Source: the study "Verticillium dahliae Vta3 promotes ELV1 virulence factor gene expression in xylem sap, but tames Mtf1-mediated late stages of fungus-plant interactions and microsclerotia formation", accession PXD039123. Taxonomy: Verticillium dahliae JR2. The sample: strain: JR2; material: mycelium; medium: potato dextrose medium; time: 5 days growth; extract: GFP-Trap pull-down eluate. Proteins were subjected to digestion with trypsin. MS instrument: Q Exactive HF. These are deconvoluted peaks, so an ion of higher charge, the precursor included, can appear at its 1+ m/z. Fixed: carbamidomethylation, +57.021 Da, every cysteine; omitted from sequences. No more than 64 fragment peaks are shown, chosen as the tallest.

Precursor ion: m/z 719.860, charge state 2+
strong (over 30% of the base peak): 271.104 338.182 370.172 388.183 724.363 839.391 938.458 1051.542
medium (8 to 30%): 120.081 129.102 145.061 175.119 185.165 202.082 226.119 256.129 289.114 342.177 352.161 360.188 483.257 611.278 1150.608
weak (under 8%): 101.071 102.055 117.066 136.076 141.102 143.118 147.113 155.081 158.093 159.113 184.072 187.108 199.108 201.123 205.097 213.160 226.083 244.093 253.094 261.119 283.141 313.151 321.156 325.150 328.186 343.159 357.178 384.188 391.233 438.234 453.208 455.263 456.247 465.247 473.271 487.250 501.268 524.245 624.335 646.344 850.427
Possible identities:
  SGGSVIVDLSADYR 99%
Modified residues: none
Chemical formula: C61H99N17O23
Monoisotopic mass: 1437.7100 Da
Intensity explained: 79%
Cleavages seen: 12 of 13
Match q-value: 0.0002
Species: Verticillium dahliae
Observed mass: 1437.705 Da
Residues the ladder does not order: S1-G2
Annotated peaks: y2 (338.18), y8 (938.46), y9 (1051.54), b5-H2O (370.17), b4-H2O (271.10), y7 (839.39), y6 (724.36), b5 (388.18), b4 (289.11), b3 (202.08), y5 (611.28), a5 (360.19), b2 (145.06), y10 (1150.61), y1 (175.12), b6-H2O (483.26), int. VI-CO (185.17), int. VI (213.16), immonium Y (136.08), int. SV (187.11), b6 (501.27), a6 (473.27), a4 (261.12), int. SV-CO (159.11), y2-NH3 (321.16), y4 (524.25), int. LS (201.12), int. IVD (328.19), b3-H2O (184.07), y3 (453.21), a2 (117.07), y1-NH3 (158.09)